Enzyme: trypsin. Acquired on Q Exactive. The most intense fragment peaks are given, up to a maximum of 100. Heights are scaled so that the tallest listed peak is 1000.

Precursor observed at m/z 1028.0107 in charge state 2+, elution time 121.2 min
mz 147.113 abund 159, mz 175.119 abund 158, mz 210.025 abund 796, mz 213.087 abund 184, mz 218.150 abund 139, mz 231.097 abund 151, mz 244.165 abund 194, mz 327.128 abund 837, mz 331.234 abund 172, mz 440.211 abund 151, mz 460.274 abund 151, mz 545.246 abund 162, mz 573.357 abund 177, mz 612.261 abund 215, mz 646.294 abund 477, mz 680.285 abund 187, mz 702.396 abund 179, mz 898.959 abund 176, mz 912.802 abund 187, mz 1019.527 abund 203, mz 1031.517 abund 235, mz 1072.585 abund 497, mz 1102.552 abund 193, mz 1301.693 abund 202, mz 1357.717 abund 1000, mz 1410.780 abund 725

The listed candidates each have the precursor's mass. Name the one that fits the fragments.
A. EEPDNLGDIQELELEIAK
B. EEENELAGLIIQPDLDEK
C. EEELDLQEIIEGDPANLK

Option A: EEPDNLGDIQELELEIAK. Matches among the b and y ions: 9 for A, 2 for B and 2 for C.

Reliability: 0.99
Peak assignments:
y12 1357.717
internal-PDN 327.128
y9 1072.585
internal-PDNLGD 612.261
b6-H2O 680.285
y6 702.396
y5 573.357
y16++ 898.959
y3 331.234
y1 147.113
a2 231.097
internal-PDNL 440.211
y4 460.274
y2 218.150